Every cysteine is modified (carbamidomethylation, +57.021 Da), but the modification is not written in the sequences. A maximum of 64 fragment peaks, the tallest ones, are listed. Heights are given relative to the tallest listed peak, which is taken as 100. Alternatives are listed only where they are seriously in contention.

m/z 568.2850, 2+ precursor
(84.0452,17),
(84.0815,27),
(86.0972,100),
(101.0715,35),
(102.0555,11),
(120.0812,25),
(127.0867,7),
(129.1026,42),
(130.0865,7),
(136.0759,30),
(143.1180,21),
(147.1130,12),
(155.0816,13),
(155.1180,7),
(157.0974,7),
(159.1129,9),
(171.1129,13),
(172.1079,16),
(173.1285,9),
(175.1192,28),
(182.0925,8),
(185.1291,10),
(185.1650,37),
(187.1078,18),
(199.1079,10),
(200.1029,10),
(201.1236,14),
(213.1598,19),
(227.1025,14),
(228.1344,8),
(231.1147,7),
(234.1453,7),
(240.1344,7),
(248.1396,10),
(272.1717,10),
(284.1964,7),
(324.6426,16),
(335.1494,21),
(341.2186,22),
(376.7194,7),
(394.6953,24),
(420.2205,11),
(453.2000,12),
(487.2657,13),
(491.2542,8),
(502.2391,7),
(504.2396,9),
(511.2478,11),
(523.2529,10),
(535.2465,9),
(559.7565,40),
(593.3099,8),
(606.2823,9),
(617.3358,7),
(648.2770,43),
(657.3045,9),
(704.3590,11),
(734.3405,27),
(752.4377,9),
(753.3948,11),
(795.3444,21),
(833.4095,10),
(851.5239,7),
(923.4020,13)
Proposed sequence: LVQFPTDCR, 0.95
Formula: C49H78N14O15S; Theoretical neutral mass: 1134.5492 Da; Error: +5.5 ppm; Intensity explained: 40%; Backbone bonds with an ion: 5 of 8; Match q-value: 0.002; Stretches of unproven order: L1-V2, P5-D7
Labelled peaks: imm. Q-NH3 (84.05), imm. L/I (86.10), imm. Q (101.07), imm. F (120.08), y(1) (175.12), a(2) (185.17), b(2) (213.16), y(5)(2+) (324.64), y(2) (335.15), b(3) (341.22), y(7)-H2O(2+) (453.20), y(5) (648.28), y(6) (795.34), y(7) (923.40)

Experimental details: The digesting enzyme was trypsin. How were the spectra acquired? On Q Exactive, using HCD.